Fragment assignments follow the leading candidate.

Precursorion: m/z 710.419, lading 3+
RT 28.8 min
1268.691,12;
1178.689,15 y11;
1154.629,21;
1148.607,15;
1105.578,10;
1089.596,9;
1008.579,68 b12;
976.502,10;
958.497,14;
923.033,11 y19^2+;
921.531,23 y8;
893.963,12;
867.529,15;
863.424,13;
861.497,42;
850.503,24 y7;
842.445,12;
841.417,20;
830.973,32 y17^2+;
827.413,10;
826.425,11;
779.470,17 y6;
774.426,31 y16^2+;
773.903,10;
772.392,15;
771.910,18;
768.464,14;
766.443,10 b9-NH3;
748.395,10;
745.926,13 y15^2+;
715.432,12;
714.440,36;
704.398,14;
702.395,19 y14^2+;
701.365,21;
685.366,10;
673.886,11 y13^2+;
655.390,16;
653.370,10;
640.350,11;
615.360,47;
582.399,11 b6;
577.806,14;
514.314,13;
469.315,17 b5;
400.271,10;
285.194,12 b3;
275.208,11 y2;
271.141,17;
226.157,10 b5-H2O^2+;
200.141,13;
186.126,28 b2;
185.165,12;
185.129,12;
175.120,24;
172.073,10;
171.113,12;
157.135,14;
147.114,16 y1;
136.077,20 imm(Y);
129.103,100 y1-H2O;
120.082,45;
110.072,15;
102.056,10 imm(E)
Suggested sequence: GKVAIIGSGPAGLSAAYELVKK (prob. 0.99)
Modifications: none
Intensity explained: 43%
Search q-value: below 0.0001
Protein's organism: Acididesulfobacillus acetoxydans
Probably co-isolated: LGDKIQLVGDDLFVTNPKR [z=3] - 171.113: b2; 175.120: y1; 400.271: y3; 514.314: y4; 615.360: y5; 768.464: b7; 861.497: y7; 867.529: b8

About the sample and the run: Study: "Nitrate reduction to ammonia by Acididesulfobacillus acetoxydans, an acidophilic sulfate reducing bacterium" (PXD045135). The sample was prepared from Acididesulfobacillus acetoxydans. Recorded for this sample: strain: DSM 29876; material: cells; medium: anoxic basal medium with glycerol and yeast extract; time: mid-exponential phase; treatment: sulfate as electron acceptor (20 mM sulfate). For digestion, trypsin was used. Precursors were fragmented using HCD; instrument: Orbitrap Exploris 480.